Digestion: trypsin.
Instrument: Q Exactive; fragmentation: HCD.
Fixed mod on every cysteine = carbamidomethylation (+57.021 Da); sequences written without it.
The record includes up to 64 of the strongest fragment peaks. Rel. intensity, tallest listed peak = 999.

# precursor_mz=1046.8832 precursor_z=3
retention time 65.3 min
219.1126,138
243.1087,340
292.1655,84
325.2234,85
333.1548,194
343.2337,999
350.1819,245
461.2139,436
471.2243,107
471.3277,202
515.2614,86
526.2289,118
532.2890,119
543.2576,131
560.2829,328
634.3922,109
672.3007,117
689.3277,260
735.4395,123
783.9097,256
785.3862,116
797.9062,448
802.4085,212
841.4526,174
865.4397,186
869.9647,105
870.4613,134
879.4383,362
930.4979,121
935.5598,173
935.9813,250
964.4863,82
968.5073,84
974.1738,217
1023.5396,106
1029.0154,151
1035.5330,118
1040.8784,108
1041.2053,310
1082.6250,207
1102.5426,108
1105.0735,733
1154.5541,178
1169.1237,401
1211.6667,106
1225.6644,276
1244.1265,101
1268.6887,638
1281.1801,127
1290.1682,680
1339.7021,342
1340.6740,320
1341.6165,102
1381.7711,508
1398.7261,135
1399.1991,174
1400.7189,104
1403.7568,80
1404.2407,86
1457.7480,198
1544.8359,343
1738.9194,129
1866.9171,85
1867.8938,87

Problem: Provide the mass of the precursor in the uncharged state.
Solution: Subtract 1.00728 from the m/z and multiply the result by 3: 3137.628 Da.

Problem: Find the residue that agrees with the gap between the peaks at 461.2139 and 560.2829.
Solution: Observed difference: 99.0690. Matching residue: valine (V). Residue mass: 99.0684.

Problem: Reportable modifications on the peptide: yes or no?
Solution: None.

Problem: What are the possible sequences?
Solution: AFNQVEIKPEMIGHYLGEFSLTYKPVK [high, 99%]

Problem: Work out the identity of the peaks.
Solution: [(343.2337, "y3"), (471.3277, "y4"), (634.3922, "y5"), (735.4395, "y6"), (935.5598, "y8"), (1082.6250, "y9"), (1211.6667, "y10"), (1268.6887, "y11"), (1381.7711, "y12"), (1544.8359, "y13"), (841.4526, "y14++"), (1738.9194, "y15"), (869.9647, "y15++"), (1105.0735, "y19++"), (1169.1237, "y20++"), (1225.6644, "y21++"), (1403.7568, "y24++"), (219.1126, "b2"), (333.1548, "b3"), (461.2139, "b4"), (560.2829, "b5"), (689.3277, "b6"), (802.4085, "b7"), (930.4979, "b8"), (1400.7189, "b12"), (1457.7480, "b13"), (797.9062, "b14++"), (879.4383, "b15++"), (935.9813, "b16++"), (964.4863, "b17++"), (1029.0154, "b18++"), (1102.5426, "b19++"), (325.2234, "y3-H2O"), (1281.1801, "y22-H2O++"), (543.2576, "b5-NH3"), (672.3007, "b6-NH3"), (785.3862, "b7-NH3"), (1244.1265, "b22-H2O++"), (532.2890, "a5"), (1040.8784, "precursor-H2O+++"), (1041.2053, "precursor-NH3+++"), (243.1087, "int. NQ"), (292.1655, "int. YK"), (471.2243, "int. PEMI"), (870.4613, "y15++ 13C")]

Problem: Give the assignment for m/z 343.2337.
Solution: m/z: 343.2337 | Ion: y3 | Description: the last 3 residues (PVK), charge 1+

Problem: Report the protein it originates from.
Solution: 40S ribosomal protein S15 (PSYICH_LOCUS1967, A0A9P0G803), residues 104 to 130.